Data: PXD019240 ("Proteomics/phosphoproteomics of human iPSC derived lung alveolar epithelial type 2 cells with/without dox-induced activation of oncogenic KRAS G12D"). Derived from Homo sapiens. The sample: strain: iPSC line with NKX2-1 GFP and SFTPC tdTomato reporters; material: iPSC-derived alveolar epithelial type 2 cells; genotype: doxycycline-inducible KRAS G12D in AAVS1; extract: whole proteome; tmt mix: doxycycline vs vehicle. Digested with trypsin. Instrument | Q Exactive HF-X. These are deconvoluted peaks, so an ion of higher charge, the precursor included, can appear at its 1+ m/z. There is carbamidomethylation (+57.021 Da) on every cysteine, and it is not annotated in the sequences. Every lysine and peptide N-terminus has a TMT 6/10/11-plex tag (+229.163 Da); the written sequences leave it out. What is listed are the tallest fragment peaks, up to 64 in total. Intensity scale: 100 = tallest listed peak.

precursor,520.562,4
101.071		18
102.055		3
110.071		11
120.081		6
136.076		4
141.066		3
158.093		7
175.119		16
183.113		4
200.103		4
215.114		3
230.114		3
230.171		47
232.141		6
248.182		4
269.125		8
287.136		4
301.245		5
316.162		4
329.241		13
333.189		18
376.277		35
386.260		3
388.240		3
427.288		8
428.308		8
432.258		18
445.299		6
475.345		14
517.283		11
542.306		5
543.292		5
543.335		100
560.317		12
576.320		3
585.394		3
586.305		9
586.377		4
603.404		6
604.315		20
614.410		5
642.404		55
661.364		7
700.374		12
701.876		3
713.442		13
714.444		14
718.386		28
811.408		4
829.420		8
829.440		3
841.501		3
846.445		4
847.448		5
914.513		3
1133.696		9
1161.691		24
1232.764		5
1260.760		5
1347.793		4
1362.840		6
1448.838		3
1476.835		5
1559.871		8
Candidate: GTESISKVSEQVK
Est. probability: 0.99
Modified residues: only the fixed ones | Molecular formula: C82[13C]12H162N19[15N]3O29 | Explained intensity: 34% | Bond coverage: 10 of 12 | Protein: Peptidyl-prolyl cis-trans isomerase FKBP3 (FKBP3, Q00688) | Precursor neutral mass: 2078.219 Da
Assigned peaks: intact tag at 230.17 | y1+ at 376.28 | b7+ at 1161.69 | b4+ at 604.32 | imm. Q at 101.07 | y2+ at 475.35 | b3+ at 517.28 | b4-H2O+ at 586.31 | a7+ at 1133.70 | y3+ at 603.40 | y8+ at 1362.84 | b8+ at 1260.76 | b10+ at 1476.84 | a8+ at 1232.76 | y3-NH3+ at 586.38 | b9+ at 1347.79 | imm. E at 102.06 | a10+ at 1448.84 | b2+ at 388.24 | a4+ at 576.32 | y3-H2O+ at 585.39